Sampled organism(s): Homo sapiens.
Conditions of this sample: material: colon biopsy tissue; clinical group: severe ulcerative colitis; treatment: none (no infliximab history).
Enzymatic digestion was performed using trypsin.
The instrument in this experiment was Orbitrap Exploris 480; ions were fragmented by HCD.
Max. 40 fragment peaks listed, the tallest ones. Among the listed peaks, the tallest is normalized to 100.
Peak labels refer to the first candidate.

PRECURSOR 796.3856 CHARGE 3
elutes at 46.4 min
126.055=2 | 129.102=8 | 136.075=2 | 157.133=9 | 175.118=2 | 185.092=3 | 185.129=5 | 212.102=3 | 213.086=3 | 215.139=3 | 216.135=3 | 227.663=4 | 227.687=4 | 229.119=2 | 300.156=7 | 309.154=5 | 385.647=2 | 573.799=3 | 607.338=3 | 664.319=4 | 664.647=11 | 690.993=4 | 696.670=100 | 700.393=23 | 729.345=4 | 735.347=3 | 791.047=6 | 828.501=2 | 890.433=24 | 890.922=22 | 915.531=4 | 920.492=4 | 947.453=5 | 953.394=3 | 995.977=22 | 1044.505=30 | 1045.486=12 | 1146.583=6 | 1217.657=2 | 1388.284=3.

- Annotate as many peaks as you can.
  y1 +R (175.118), y6 (700.393), y7 +K (828.501), y8 +S (915.531), y10 +C[Carbamidomethyl]A (1146.583), y10^2 (573.799), y15^2 (890.433), y16^2 +N (947.453), y17^2 +P (995.977), y18^2 +P (1044.505), y18^3 (696.670), b2 +AL (185.129), b3 +D (300.156), a2 (157.133), PPN internal (309.154), immonium Y (136.075)

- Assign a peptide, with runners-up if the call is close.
  ALDPPNPNC[Carbamidomethyl]YVC[Carbamidomethyl]ASKPEVTVR
How sure: 99%